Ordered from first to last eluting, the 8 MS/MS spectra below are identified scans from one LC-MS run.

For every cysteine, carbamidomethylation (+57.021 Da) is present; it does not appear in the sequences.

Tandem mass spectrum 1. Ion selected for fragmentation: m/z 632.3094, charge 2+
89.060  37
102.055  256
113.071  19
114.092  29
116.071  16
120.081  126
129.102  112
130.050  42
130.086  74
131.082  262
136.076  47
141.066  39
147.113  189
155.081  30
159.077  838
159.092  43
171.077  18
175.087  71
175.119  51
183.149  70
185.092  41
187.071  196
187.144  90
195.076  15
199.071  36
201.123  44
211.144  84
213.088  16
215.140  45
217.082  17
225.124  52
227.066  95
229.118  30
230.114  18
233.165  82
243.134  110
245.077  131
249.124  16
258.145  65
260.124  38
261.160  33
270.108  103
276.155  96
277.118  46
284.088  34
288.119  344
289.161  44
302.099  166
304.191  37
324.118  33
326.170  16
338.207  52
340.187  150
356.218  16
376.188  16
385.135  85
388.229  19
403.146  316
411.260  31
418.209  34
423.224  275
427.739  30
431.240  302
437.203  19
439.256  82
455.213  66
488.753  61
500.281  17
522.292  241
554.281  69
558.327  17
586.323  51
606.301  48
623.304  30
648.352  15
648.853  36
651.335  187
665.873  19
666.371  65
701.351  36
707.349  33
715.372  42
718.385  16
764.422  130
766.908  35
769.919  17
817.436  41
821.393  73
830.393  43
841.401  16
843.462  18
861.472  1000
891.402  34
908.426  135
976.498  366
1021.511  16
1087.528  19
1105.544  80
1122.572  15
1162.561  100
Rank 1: TGEDPLEVFEK
Reliability: firm, 99%
Fragment matches:
861.472 → y7
159.077 → b2
976.498 → y8
288.119 → b3
403.146 → b4
431.240 → y7²⁺
423.224 → y3
131.082 → a2
102.055 → E immonium
522.292 → y4
187.071 → GE internal
147.113 → y1
651.335 → y5
302.099 → GED internal
340.187 → PLE internal
245.077 → ED internal
764.422 → y6
120.081 → F immonium
129.102 → y1-H2O
243.134 → LE internal
270.108 → b3-H2O
1162.561 → y10
276.155 → y2
227.066 → ED-H2O internal
385.135 → b4-H2O
211.144 → PL internal
439.256 → PLEV internal
1105.544 → y9
130.086 → y1-NH3
183.149 → PL-CO internal
455.213 → EDPL internal
258.145 → y2-H2O
488.753 → y8²⁺
225.124 → LE-H2O internal
586.323 → PLEVF internal
277.118 → FE internal
215.140 → LE-CO internal
201.123 → EV-CO internal
185.092 → DP-CO internal
141.066 → b2-H2O
260.124 → a3
284.088 → GED-H2O internal
229.118 → EV internal
623.304 → prec-H2O²⁺
1087.528 → y9-H2O
843.462 → y7-H2O
217.082 → ED-CO internal
326.170 → y5²⁺
213.088 → DP internal
249.124 → FE-CO internal
376.188 → EVF internal
841.401 → b8

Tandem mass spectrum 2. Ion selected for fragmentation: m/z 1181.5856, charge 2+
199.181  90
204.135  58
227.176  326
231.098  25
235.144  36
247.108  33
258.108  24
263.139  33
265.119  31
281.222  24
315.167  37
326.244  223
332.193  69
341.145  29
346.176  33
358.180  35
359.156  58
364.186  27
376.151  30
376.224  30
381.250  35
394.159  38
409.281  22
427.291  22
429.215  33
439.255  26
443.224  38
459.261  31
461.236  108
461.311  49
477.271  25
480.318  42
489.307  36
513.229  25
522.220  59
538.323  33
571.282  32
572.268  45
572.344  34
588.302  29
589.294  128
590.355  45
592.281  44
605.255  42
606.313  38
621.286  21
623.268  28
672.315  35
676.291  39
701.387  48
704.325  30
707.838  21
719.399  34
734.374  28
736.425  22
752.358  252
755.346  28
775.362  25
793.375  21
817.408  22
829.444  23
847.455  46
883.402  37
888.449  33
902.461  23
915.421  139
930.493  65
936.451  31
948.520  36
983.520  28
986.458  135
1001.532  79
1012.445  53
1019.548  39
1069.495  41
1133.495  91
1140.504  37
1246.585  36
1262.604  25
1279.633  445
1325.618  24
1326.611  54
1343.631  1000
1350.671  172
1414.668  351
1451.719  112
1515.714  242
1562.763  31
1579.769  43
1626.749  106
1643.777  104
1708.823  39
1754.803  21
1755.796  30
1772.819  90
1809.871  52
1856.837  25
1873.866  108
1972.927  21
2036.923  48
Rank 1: LLVYTEQTAPLM[Oxidation]AYYQEQGK
Reliability: firm, 99%
Fragment matches:
1343.631 → y11
1279.633 → y11-CH4SO
1414.668 → y12
227.176 → b2
752.358 → y6
1515.714 → y13
326.244 → b3
1350.671 → y12-CH4SO
915.421 → y7
986.458 → y8
589.294 → y5
1451.719 → y13-CH4SO
461.236 → y4
1873.866 → y16
1626.749 → y14-NH3
1643.777 → y14
1133.495 → y9
199.181 → a2
1772.819 → y15
1001.532 → b9-H2O
332.193 → y3
930.493 → b8-H2O
522.220 → YTEQ internal
204.135 → y2
359.156 → TEQ internal
1326.611 → y11-NH3
1809.871 → y16-CH4SO
461.311 → a4
2036.923 → y17
701.387 → b6-H2O
847.455 → b7
572.268 → y5-NH3
590.355 → b5
592.281 → PLM[Oxidation]AY internal
1579.769 → y14-CH4SO
1069.495 → y9-CH4SO
1708.823 → y15-CH4SO
1019.548 → b9
394.159 → YTE internal
443.224 → y4-H2O
315.167 → y3-NH3
1246.585 → y10
235.144 → VY-CO internal
489.307 → b4
672.315 → y11²⁺
358.180 → PLM[Oxidation] internal
719.399 → b6
572.344 → b5-H2O
429.215 → APLM[Oxidation] internal
247.108 → YT-H2O internal
263.139 → VY internal
346.176 → VYT-H2O internal
571.282 → y5-H2O
265.119 → YT internal
376.151 → YTE-H2O internal
1755.796 → y15-NH3
376.224 → LVY internal
341.145 → TEQ-H2O internal
755.346 → PLM[Oxidation]AYY internal
364.186 → VYT internal
231.098 → TE internal
1856.837 → y16-NH3
477.271 → LVYT internal
1325.618 → y11-H2O
258.108 → EQ internal
829.444 → b7-H2O
707.838 → y12²⁺
1754.803 → y15-H2O
1972.927 → y17-CH4SO

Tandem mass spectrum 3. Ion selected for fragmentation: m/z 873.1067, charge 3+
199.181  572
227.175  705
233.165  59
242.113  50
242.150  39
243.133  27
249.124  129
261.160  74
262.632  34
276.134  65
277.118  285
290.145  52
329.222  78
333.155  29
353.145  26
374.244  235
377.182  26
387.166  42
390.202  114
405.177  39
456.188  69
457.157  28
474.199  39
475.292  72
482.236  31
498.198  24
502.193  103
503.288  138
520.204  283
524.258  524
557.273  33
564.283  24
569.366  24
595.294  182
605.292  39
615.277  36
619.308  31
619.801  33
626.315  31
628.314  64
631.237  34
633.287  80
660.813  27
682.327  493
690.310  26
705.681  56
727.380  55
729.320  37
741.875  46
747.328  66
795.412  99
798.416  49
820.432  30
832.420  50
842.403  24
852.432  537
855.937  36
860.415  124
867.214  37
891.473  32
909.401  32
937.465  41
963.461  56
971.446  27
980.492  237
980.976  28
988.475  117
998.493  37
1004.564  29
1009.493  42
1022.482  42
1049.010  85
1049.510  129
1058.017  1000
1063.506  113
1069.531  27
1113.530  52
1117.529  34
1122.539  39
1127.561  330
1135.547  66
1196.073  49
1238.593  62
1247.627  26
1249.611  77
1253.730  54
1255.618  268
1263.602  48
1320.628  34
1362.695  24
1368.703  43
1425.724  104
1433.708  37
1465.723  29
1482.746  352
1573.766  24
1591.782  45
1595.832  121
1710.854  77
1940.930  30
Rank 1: ILFEPGSYDIGGIQFQGISAPHDR
Reliability: firm, 99%
Fragment matches:
1058.017 → y20²⁺
227.175 → b2
199.181 → a2
852.432 → y8
524.258 → y4
682.327 → y6
1482.746 → y14
1127.561 → y10
277.118 → FE internal
520.204 → PGSYD internal
1255.618 → y11
980.492 → y9
374.244 → b3
595.294 → y5
503.288 → b4
1049.510 → y20-NH3²⁺
249.124 → FE-CO internal
1595.832 → y15
390.202 → LFE internal
1425.724 → y13
795.412 → y7
1049.010 → y20-H2O²⁺
633.287 → PGSYDI internal
1710.854 → y16
1249.611 → b12
261.160 → LF internal
475.292 → a4
276.134 → QF internal
628.314 → y11²⁺
1238.593 → y11-NH3
233.165 → LF-CO internal
963.461 → y9-NH3
1113.530 → y21-H2O²⁺
290.145 → y2
242.113 → PGS internal
798.416 → y15²⁺
1196.073 → y22²⁺
741.875 → y14²⁺
1368.703 → y12
1009.493 → y19²⁺
1022.482 → b9
937.465 → y17²⁺
1122.539 → y21²⁺
242.150 → IQ internal
405.177 → PGSY internal
855.937 → y16²⁺
262.632 → y4²⁺
619.801 → y11-NH3²⁺
619.308 → y11-H2O²⁺
482.236 → y9-NH3²⁺
1465.723 → y14-NH3
333.155 → y6-NH3²⁺
980.976 → y18²⁺
564.283 → y10²⁺
1362.695 → b13

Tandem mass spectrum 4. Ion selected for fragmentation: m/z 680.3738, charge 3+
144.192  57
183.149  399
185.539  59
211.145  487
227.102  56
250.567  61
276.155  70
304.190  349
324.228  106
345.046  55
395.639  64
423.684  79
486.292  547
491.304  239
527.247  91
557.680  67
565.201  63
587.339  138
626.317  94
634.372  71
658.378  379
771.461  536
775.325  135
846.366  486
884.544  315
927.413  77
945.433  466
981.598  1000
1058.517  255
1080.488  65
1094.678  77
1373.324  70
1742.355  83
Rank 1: FGDPETQAVLPLLATPLEK
Reliability: firm, 99%
Fragment matches:
981.598 → y9
486.292 → y4
771.461 → y7
211.145 → LP internal
846.366 → b8
945.433 → b9
183.149 → LP-CO internal
658.378 → y6
884.544 → y8
1058.517 → b10
491.304 → y9²⁺
587.339 → y5
775.325 → b7
324.228 → LPL internal
626.317 → PETQAV internal
527.247 → PETQA internal
1094.678 → y10
927.413 → b9-H2O
276.155 → y2
227.102 → PE internal

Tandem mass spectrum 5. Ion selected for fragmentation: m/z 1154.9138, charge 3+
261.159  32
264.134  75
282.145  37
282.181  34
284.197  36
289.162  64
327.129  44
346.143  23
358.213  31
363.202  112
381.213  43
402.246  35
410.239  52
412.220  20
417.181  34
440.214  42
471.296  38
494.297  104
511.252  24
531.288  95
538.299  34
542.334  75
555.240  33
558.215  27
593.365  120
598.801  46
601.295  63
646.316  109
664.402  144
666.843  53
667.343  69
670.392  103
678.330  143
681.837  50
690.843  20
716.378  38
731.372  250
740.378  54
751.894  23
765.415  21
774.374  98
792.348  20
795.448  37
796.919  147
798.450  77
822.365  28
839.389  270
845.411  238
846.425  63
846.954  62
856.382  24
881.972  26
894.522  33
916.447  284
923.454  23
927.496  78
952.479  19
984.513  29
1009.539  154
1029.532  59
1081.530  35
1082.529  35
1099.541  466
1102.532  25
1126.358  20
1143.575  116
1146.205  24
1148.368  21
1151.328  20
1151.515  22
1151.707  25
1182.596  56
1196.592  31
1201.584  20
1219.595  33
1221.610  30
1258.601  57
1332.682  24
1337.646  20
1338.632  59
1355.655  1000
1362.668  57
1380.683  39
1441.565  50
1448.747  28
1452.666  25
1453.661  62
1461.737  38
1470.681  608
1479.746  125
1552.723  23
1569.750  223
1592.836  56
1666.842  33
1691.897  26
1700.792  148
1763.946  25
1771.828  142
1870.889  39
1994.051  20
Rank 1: FLPLAQQEGDPPSVLVAMVDPDNLAAQDELNR
Reliability: firm, 99%
Fragment matches:
1355.655 → y12
1470.681 → y13
1099.541 → b10
916.447 → y8
845.411 → y7
1569.750 → y14
1700.792 → y15
678.330 → y12²⁺
1771.828 → y16
1479.746 → b14
593.365 → PPSVLV internal
1143.575 → y10
646.316 → y5
494.297 → PPSVL internal
670.392 → b6
774.374 → y6
531.288 → y4
927.496 → b8
798.450 → b7
542.334 → b5
264.134 → PPS-H2O internal
667.343 → PLAQQE internal
289.162 → y2
1453.661 → y13-NH3
1338.632 → y12-NH3
1029.532 → y9
1258.601 → y11
1362.668 → b13-H2O
1182.596 → y22²⁺
1592.836 → b15
410.239 → PLAQ internal
327.129 → PDN internal
381.213 → PPSV internal
440.214 → PDNL internal
1870.889 → y17
1380.683 → b13
1461.737 → b14-H2O
471.296 → b4
282.145 → PPS internal
284.197 → LVA internal
402.246 → y3
1082.529 → b10-H2O M+1
1081.530 → b10-H2O
282.181 → PLA internal
417.181 → AMVD internal
538.299 → PLAQQ internal
261.159 → b2
358.213 → b3
1196.592 → b11
984.513 → b9
1691.897 → b16
1452.666 → y13-H2O
511.252 → PDNLA internal
346.143 → MVD internal
1552.723 → y14-NH3
1337.646 → y12-H2O

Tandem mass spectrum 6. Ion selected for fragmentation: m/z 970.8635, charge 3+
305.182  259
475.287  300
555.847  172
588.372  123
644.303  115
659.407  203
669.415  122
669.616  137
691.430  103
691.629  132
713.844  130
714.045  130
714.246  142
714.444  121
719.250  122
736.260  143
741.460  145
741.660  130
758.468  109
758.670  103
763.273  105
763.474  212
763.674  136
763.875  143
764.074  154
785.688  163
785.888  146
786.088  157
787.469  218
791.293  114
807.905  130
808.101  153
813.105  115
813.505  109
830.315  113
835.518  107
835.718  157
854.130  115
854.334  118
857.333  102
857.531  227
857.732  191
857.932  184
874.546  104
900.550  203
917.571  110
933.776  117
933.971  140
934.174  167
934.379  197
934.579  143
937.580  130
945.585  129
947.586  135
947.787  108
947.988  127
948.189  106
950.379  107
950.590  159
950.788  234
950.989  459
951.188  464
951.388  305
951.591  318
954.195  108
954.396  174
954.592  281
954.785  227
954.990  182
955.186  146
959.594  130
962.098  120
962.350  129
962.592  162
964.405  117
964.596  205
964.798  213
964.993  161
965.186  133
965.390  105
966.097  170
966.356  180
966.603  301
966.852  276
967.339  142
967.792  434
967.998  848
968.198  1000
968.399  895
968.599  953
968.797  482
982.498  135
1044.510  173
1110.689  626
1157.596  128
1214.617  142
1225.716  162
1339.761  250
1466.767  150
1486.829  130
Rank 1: LGNAVYSNPGAIGPLFNDPLLQAIGIGTK
Reliability: good, 90%
Fragment matches:
1110.689 → y11
475.287 → y5
305.182 → y3
1339.761 → y13
787.469 → y8
659.407 → y7
900.550 → y9
1044.510 → b11
555.847 → y11²⁺
1225.716 → y12
1214.617 → b13
965.186 → prec-NH3³⁺
1486.829 → y14
1157.596 → b12
588.372 → y6

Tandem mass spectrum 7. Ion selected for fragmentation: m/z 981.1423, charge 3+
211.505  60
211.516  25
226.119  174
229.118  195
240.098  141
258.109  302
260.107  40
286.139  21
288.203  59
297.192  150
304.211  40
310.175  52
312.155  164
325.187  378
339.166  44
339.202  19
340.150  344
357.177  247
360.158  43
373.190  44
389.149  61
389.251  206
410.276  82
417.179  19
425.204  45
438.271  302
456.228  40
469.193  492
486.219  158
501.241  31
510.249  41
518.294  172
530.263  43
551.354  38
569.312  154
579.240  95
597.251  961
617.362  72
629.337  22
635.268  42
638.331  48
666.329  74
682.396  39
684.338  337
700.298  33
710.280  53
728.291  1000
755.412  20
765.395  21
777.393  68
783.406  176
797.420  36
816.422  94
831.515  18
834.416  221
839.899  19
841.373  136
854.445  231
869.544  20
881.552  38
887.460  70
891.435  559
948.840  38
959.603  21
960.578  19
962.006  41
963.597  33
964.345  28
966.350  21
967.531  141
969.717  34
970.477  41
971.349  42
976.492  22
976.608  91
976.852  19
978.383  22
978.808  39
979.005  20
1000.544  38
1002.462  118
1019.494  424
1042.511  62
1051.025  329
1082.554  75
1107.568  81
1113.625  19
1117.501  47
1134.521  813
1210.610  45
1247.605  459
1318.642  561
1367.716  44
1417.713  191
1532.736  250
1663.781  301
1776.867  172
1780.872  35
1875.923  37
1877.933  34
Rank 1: [Gln->pyro-Glu]-QEVEQMLPGAVIMDVAIDQGGCVETLR
Reliability: firm, 99%
Fragment matches:
728.291 → b6
597.251 → b5
1134.521 → y10
1318.642 → y12
891.435 → y8
469.193 → b4
1247.605 → y11
1019.494 → y9
325.187 → PGAV internal
340.150 → b3
1051.025 → y20²⁺
438.271 → PGAVI internal
258.109 → EQ internal
1663.781 → y15
1532.736 → y14
357.177 → VEQ internal
834.416 → y7
389.251 → y3
229.118 → EV internal
1417.713 → y13
226.119 → PGA internal
1776.867 → y16
518.294 → y4
312.155 → a3
486.219 → EVEQ internal
569.312 → PGAVIM internal
240.098 → EQ-H2O internal
841.373 → b7
1002.462 → y9-NH3
579.240 → b5-H2O
1107.568 → y21²⁺
617.362 → y5
777.393 → y6
1042.511 → y20-NH3²⁺
389.149 → EQM internal
288.203 → y2
710.280 → b6-H2O
1117.501 → y10-NH3
339.166 → VEQ-H2O internal
373.190 → QML internal
360.158 → IMD internal
510.249 → y9²⁺
260.107 → QM internal
1875.923 → y17
700.298 → a6
501.241 → y9-H2O²⁺
286.139 → DVA internal
339.202 → LPGA internal
417.179 → MDVA internal

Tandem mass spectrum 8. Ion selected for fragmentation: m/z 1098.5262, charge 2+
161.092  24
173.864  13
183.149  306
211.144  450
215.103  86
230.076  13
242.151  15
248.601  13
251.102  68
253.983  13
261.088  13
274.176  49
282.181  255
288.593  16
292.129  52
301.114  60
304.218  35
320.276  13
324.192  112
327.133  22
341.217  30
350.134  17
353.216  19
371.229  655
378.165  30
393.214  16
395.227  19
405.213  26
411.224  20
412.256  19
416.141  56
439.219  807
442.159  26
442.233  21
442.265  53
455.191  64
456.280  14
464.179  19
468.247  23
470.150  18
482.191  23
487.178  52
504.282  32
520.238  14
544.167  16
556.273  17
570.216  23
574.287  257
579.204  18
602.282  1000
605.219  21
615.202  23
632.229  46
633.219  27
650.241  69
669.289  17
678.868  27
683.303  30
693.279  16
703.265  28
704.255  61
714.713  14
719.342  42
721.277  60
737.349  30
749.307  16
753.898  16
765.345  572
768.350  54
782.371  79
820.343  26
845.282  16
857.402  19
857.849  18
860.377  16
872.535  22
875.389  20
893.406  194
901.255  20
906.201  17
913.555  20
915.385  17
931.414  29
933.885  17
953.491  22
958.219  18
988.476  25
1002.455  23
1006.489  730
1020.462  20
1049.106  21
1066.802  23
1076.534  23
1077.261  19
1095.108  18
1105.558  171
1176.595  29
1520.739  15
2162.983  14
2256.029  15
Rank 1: [Gln->pyro-Glu]-QLVDYYQLVAYGENDAPLAA
Reliability: firm, 99%
Fragment matches:
602.282 → b5
439.219 → b4
1006.489 → b8
371.229 → y4
765.345 → b6
211.144 → PL internal
183.149 → PL-CO internal
574.287 → a5
282.181 → APL internal
893.406 → b7
1105.558 → b9
324.192 → b3
215.103 → VD internal
782.371 → y8-H2O
455.191 → YYQ internal
301.114 → GEN internal
416.141 → GEND internal
442.265 → y5
292.129 → YQ internal
274.176 → y3
504.282 → YQLV internal
341.217 → QLV internal
737.349 → a6
378.165 → VDY internal
1176.595 → b10
442.159 → DYY internal
405.213 → YQL internal
988.476 → b8-H2O
161.092 → y2
1002.455 → y10-H2O
570.216 → DYYQ internal
327.133 → YY internal
875.389 → b7-H2O
411.224 → a4
1020.462 → y10
412.256 → QLVA internal
353.216 → y4-H2O
857.402 → y9
464.179 → YGEN internal
350.134 → YGE internal
242.151 → QL internal
230.076 → ND internal

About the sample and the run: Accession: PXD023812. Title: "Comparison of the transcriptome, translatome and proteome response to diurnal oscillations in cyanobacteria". The sample was taken from Synechocystis sp. PCC 6803 substr. GT-I. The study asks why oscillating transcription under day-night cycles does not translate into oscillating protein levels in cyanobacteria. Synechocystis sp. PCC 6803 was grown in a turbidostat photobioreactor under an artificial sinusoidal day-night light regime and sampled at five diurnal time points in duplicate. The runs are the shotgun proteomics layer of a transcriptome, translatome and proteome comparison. The sample: strain: PCC 6803 substrain GT-I; material: cells; medium: BG-11; setting: turbidostat photobioreactor, artificial day-night light regime, 7% CO2. Digest: trypsin. Data were collected with HCD fragmentation on Q Exactive HF.